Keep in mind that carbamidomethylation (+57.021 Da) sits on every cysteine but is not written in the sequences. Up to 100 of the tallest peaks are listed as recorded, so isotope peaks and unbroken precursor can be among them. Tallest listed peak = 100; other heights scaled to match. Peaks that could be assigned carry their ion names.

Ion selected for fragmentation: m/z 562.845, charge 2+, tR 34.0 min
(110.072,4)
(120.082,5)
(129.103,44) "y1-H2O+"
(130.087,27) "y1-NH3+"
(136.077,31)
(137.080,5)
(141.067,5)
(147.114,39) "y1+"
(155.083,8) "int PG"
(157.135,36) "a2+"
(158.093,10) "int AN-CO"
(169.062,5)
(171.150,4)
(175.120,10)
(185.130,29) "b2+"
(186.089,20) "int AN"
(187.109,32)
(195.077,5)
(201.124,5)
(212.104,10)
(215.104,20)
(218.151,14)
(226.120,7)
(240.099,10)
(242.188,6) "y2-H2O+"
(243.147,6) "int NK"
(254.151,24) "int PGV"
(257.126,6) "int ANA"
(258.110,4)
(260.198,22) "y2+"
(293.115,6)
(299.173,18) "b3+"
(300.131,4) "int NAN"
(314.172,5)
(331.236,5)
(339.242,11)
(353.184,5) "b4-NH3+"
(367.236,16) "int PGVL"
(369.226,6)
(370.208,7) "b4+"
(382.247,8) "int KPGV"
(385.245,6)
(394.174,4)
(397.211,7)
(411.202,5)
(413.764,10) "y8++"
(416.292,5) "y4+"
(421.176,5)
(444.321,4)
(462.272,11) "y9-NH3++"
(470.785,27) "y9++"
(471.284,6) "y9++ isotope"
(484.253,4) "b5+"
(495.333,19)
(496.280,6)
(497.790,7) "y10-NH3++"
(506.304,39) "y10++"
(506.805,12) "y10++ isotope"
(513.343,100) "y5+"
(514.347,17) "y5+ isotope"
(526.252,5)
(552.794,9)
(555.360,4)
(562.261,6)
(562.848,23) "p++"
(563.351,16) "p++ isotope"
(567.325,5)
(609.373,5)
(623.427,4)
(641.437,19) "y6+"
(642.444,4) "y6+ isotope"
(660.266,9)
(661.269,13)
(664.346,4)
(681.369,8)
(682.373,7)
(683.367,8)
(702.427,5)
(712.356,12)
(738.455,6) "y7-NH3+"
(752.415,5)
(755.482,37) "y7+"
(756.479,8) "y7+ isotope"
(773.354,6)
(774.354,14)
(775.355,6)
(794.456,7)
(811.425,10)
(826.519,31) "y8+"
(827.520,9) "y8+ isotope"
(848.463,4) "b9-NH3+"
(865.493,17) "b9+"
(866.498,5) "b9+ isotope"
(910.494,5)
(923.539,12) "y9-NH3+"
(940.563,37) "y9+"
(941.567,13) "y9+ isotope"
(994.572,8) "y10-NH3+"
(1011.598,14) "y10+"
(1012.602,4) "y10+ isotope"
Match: IANANKPGVLK [very strong, 99%]
Modifications: none
Molecular formula: C50H89N15O14
Calculated mass: 1123.6713 Da
Matched intensity: 67%
Backbone bonds with an ion: 9 of 10
Protein: Calmegin (CLGN, O14967)
Stretches of unproven order: G8-V9

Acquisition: Sample species: Homo sapiens. Precursors were fragmented using HCD.